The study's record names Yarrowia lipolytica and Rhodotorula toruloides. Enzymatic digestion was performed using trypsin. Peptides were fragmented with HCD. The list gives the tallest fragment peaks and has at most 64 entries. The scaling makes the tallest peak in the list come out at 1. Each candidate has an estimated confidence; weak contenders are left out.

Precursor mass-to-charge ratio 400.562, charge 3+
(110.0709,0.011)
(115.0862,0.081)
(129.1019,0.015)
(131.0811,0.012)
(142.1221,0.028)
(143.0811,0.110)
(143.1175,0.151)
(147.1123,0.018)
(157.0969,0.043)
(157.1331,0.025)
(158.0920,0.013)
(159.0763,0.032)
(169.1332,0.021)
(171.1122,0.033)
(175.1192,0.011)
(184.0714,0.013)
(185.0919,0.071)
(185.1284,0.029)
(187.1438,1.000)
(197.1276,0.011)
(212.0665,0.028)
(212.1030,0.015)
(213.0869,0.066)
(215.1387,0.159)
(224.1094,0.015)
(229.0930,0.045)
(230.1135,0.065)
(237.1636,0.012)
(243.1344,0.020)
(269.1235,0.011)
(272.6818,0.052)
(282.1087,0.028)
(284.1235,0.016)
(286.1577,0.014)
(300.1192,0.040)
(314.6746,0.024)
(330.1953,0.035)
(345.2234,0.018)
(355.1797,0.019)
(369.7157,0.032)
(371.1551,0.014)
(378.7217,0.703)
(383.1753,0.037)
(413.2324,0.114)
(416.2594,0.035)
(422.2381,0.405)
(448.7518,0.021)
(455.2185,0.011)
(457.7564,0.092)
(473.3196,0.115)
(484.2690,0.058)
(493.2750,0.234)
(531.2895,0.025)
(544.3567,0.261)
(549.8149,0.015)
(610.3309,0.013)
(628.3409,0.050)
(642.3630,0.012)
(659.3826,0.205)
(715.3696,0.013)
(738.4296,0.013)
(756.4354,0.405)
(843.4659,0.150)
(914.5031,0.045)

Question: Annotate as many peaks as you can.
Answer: {"147.1123": "y1+", "473.3196": "y4+", "237.1636": "y4++", "544.3567": "y5+", "272.6818": "y5++", "659.3826": "y6+", "330.1953": "y6++", "756.4354": "y7+", "378.7217": "y7++", "843.4659": "y8+", "422.2381": "y8++", "914.5031": "y9+", "457.7564": "y9++", "493.2750": "y10++", "549.8149": "y11++", "215.1387": "b2+", "129.1019": "y1-H2O+", "642.3630": "y6-NH3+", "738.4296": "y7-H2O+", "369.7157": "y7-H2O++", "413.2324": "y8-H2O++", "448.7518": "y9-H2O++", "484.2690": "y10-H2O++", "197.1276": "b2-H2O+", "187.1438": "a2+", "115.0862": "internal AA-CO", "131.0811": "internal AS-CO", "143.0811": "internal AA", "143.1175": "internal GL-CO", "157.0969": "internal SP-CO", "157.1331": "internal LA-CO", "159.0763": "internal AS", "171.1122": "internal GL", "185.0919": "internal SP", "185.1284": "internal LA", "212.1030": "internal AAS-H2O", "213.0869": "internal PD", "230.1135": "internal AAS", "282.1087": "internal SPD-H2O", "284.1235": "internal PDA", "300.1192": "internal SPD", "371.1551": "internal ASPD", "610.3309": "internal PDAGLR"}

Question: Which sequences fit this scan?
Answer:
1. TLAASPDAGLRK (prob. 0.99)